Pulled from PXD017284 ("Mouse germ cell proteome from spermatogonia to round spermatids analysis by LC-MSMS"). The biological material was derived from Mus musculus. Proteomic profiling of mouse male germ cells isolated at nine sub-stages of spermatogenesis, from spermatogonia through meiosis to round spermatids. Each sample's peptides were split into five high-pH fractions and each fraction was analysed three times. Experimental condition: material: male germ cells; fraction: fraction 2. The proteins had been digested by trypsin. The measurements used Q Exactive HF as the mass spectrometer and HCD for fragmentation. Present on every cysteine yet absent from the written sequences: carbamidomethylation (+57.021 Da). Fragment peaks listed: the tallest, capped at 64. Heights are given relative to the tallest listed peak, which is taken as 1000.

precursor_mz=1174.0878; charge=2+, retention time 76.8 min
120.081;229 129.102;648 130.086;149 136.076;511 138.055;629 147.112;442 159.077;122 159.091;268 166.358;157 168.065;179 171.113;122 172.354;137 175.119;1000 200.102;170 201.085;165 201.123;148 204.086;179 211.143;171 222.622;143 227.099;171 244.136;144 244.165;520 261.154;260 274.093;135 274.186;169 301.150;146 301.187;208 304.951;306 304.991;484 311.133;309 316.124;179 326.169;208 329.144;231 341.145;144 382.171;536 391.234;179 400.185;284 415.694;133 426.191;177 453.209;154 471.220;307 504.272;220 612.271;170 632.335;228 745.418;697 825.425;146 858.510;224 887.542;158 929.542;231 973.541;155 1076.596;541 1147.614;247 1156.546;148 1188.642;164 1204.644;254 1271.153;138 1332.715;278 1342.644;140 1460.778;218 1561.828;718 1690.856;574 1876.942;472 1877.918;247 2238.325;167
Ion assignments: imm F 120.081; imm W 159.091; y1 175.119; int(AQ) 200.102; b2 201.085; y2 274.186; a3 301.150; b3-H2O 311.133; b3 329.144; b4-H2O 382.171; b4 400.185; b5-H2O 453.209; b5 471.220; y4 504.272; y5 632.335; y6 745.418; y7 858.510; y8 929.542; y9 1076.596; y11 1332.715; y12 1460.778; y13 1561.828; y14 1690.856; y15 1876.942
Peptide matches: {"EAQAAWETQQQFALLQTEVR": "99%"}
Explained intensity: 48% | Species: Mus musculus | Precursor neutral mass: 2346.161 Da